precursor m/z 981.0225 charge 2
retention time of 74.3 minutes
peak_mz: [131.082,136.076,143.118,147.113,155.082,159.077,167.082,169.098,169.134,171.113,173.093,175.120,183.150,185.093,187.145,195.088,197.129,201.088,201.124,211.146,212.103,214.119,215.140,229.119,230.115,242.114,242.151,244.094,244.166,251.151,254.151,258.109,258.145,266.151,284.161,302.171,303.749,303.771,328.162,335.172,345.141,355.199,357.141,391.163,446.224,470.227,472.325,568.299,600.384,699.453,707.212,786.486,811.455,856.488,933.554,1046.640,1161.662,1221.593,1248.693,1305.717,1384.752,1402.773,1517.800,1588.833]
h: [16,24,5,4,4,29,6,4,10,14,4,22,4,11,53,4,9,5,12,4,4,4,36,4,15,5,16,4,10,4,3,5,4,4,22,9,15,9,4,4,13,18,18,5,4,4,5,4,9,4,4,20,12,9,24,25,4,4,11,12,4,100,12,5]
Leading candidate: TLSAADPGSDLFSVQALLR
Confidence: 0.99
Chemical formula: C86H141N23O29
Error: +2.0 ppm
Bond coverage: 15 of 18
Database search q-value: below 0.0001
Protein: Spectrin alpha, erythrocytic 1 (SPTA1, F6ZK25)
Species: Equus caballus
Residues the ladder does not order: T1-L2, A16-L18
Fragment assignments:
1402.773	y13+
187.145	a2+
215.140	b2+
159.077	internal SA
1046.640	y9+
933.554	y8+
175.120	y1+
284.161	b3-H2O+
786.486	y7+
357.141	internal DPGS
355.199	b4-H2O+
131.082	internal SA-CO
230.115	internal SAA
345.141	internal SAAD
1517.800	y14+
1305.717	y12+
201.124	internal LS
1248.693	y11+
302.171	b3+
600.384	y5+
197.129	b2-H2O+
242.114	internal PGS
1588.833	y15+
472.325	y4+
258.109	internal AAD
470.227	internal PGSDL
1384.752	y13-H2O+
1161.662	y10+
229.119	internal DL
212.103	internal SAA-H2O
155.082	internal PG
699.453	y6+

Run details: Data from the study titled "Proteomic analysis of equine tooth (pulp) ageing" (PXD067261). Sample organism: Equus caballus. Recorded for this sample: material: dental pulp of cheek tooth; extract: guanidine hydrochloride extract. Proteolytic enzyme: trypsin. Instrument = Q Exactive HF.